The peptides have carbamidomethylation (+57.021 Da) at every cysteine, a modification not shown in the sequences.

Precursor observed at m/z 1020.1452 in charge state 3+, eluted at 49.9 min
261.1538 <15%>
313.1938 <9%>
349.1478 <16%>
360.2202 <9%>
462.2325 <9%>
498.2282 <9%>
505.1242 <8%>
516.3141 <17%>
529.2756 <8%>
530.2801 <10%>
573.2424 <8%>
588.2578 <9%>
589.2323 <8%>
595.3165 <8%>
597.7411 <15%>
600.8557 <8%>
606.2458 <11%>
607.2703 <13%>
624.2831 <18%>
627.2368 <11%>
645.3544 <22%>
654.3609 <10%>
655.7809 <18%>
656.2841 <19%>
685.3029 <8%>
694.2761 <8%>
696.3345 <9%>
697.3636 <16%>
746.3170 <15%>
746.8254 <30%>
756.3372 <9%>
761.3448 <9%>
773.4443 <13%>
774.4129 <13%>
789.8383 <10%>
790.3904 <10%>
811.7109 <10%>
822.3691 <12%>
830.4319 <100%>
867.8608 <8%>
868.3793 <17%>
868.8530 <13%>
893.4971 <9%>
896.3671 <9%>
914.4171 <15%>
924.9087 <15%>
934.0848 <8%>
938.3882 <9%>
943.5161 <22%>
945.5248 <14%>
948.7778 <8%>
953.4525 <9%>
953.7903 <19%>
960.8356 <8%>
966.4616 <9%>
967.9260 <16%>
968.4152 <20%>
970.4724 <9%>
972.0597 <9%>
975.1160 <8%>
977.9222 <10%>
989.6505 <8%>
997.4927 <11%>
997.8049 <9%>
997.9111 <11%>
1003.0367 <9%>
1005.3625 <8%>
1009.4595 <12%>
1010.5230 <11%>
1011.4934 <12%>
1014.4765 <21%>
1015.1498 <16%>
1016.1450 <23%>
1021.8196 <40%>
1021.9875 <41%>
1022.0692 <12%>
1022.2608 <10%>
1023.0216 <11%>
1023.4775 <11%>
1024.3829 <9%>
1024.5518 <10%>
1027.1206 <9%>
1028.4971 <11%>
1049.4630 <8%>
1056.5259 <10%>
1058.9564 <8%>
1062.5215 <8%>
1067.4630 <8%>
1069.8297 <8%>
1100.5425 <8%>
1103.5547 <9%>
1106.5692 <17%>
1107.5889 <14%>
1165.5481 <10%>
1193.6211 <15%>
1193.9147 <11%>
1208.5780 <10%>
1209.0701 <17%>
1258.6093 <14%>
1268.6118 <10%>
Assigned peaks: 261.1538 y3, 360.2202 y4, 516.3141 y6, 645.3544 y7, 830.4319 y9, 943.5161 y10, 1106.5692 y11, 1193.6211 y12, 697.3636 y14^2, 349.1478 b3, 624.2831 b6, 1165.5481 y24-H2O^2, 1209.0701 y25-H2O^2, 694.2761 b7-NH3, 1024.3829 b11-NH3, 1014.4765 prec-NH3^3, 462.2325 internal YLGQ
Best hit: NFSFGASGGSETSVYSSSLSYLGQEGVVGGK (90%)
Modified residues: none; Chemical formula: C133H200N34O49; Calculated mass: 3057.4203 Da; Precursor mass error: -2.1 ppm; Matched intensity: 26%; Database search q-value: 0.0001; Measured neutral mass: 3057.414 Da; Residues whose order the peaks leave open: N1-S3, F4-A6, S7-S17, S18-L19, G23-Q24, G26-V27, G29-K31

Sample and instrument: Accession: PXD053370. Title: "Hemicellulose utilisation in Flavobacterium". Sample organism: Flavobacterium sp. F52. Recorded for this sample: strain: DSM2064 (UW101); material: whole cells; medium: minimal A medium with xyloglucan. Cleavage enzyme: trypsin. Mass spectrometer: Orbitrap Fusion.